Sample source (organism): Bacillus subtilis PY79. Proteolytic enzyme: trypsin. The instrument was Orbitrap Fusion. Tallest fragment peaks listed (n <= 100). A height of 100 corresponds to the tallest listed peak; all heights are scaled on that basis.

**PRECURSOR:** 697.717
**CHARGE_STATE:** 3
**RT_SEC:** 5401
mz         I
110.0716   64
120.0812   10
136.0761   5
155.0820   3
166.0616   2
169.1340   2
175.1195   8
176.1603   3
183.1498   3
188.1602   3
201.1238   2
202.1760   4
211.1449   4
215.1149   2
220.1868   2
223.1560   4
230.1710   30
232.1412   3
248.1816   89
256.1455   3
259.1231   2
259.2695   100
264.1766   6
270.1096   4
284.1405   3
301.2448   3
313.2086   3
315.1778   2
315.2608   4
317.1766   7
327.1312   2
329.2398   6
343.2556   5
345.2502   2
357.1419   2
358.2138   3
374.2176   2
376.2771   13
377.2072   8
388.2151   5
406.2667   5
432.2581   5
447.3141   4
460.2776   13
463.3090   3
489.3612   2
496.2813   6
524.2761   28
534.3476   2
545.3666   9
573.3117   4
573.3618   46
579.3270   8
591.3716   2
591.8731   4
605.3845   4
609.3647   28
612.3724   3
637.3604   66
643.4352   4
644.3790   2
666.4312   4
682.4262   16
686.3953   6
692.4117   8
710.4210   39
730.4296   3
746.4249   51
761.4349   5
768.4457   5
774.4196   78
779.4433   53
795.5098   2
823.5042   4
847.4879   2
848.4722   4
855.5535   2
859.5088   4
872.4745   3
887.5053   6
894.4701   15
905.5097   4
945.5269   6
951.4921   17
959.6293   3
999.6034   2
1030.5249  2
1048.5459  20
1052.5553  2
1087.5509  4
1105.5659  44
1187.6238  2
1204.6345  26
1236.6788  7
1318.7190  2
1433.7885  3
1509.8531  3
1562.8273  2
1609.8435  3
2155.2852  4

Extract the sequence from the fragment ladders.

The precursor ion at m/z 697.717 carries charge 3+, so its neutral mass is 2090.129 Da.

Take water plus a proton (19.018) as the start and read the y series from the C-terminus:
y1 175.1195: +156.1017 = R
y2 232.1412: +57.0217 = G
y4 432.2581: +200.1169 = possibly L/I + S, or T + V
y5 579.3270: +147.0689 = F
y6 692.4117: +113.0847 = L/I
y7 779.4433: +87.0316 = S
y8 894.4701: +115.0268 = D
y9 951.4921: +57.0220 = G
y10 1048.5459: +97.0538 = P
y11 1105.5659: +57.0200 = G
y12 1204.6345: +99.0686 = V
From the last y ion up to MH+: 886.50 = an unassigned stretch

Reading the b ions from the N-terminus, with a proton (1.007) as the start:
b1 377.2072: +376.1999 = M(+15.99) with the terminal +229.16
b2 524.2761: +147.0689 = F
b3 637.3604: +113.0843 = L/I
b4 774.4196: +137.0592 = H
b5 887.5053: +113.0857 = L/I

These singly charged ions give only part of the sequence: (tmt)-M(ox)FLHLVGPGDSLF(200.1169 Da)GR. Leu and Ile weigh the same, so both are written L.

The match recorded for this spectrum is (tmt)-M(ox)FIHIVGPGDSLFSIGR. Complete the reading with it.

200.1169 = SI (calculated 200.116)
Calculated mass 2090.119 Da; observed 2090.129 Da.

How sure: 0.90
Annotated peaks:
Imm-H 110.0716
Imm-F 120.0812
int. GP 155.0820
y1 175.1195
int. SL 201.1238
y2-17 215.1149
whole tag 230.1710
y2 232.1412
int. PGD 270.1096
int. GPGD 327.1312
int. PGDS 357.1419
b1 377.2072
y4 432.2581
b2-64 460.2776
a2 496.2813
b2 524.2761
b3-64 573.3618
y5 579.3270
a3 609.3647
b3 637.3604
y6 692.4117
b4-64 710.4210
a4 746.4249
y7-18 761.4349
b4 774.4196
y7 779.4433
b5-64 823.5042
a5 859.5088
b5 887.5053
y8 894.4701
y9 951.4921
y10 1048.5459
y11-18 1087.5509
y11 1105.5659
y12 1204.6345